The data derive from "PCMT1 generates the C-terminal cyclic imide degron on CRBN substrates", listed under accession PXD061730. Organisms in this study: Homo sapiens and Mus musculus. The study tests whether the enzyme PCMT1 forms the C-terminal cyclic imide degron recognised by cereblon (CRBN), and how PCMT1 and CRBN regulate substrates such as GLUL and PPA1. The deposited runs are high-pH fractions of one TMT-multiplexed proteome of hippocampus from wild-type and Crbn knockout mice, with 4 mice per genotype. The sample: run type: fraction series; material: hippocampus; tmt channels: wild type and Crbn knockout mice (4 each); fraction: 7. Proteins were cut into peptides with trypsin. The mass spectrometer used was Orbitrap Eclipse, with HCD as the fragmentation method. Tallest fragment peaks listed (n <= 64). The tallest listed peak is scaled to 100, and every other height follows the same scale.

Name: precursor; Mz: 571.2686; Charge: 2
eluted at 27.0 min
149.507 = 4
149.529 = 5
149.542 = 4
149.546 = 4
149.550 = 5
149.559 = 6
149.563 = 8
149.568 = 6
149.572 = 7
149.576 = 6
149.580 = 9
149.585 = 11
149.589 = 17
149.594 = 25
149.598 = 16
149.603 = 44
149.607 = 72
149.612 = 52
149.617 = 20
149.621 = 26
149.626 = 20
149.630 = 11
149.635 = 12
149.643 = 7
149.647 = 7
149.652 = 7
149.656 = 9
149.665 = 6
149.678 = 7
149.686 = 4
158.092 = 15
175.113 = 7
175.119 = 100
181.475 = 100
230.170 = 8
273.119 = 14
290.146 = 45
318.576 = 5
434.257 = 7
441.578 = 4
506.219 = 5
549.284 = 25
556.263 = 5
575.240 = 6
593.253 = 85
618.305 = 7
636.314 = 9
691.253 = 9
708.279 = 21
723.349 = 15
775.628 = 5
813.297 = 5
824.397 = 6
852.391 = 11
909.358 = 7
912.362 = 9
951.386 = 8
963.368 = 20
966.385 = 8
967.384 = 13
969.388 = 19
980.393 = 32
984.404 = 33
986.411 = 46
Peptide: [TMTpro]-EDSSEDR (confidence 99%)
PTMs: a TMTpro tag on the N-terminus | Chemical formula: C38[13C]7H73N11[15N]2O21 | Calculated monoisotopic mass: 1140.5220 Da | Mass error: +0.6 ppm | Explained intensity: 33% | Species: Mus musculus | Precursor neutral mass: 1140.523 Da | Order not fixed by the main ion series: none
Identified fragments:
* 158.092 = y1-NH3
* 175.119 = y1
* 273.119 = y2-NH3
* 290.146 = y2
* 434.257 = b1
* 506.219 = y4
* 549.284 = b2
* 575.240 = y5-H2O
* 593.253 = y5
* 618.305 = b3-H2O
* 636.314 = b3
* 691.253 = y6-NH3
* 708.279 = y6
* 723.349 = b4
* 824.397 = a5
* 852.391 = b5